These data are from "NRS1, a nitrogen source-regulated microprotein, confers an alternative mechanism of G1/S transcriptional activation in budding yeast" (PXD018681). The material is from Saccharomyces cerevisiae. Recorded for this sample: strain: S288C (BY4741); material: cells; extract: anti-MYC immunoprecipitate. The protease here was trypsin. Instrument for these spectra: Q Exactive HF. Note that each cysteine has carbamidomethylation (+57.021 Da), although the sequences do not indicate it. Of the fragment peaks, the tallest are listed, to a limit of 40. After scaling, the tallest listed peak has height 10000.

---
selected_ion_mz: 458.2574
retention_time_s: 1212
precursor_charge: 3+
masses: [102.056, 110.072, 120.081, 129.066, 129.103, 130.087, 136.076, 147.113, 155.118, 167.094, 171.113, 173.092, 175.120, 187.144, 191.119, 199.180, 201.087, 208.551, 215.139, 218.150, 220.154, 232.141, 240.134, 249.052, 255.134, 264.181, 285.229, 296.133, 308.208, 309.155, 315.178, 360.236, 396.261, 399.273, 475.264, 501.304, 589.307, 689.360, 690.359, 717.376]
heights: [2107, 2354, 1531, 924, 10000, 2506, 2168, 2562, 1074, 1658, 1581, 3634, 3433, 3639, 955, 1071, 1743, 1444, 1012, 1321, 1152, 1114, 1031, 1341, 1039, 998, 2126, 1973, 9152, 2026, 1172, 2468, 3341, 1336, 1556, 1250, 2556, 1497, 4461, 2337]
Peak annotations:
- y1, 175.120
- y2, 232.141
- y3, 360.236
- y4, 475.264
- y5, 589.307
- y6, 690.359
Assignment: (+26.02)-SNKITITNDKGR, 75%
Observed mass: 1371.750 Da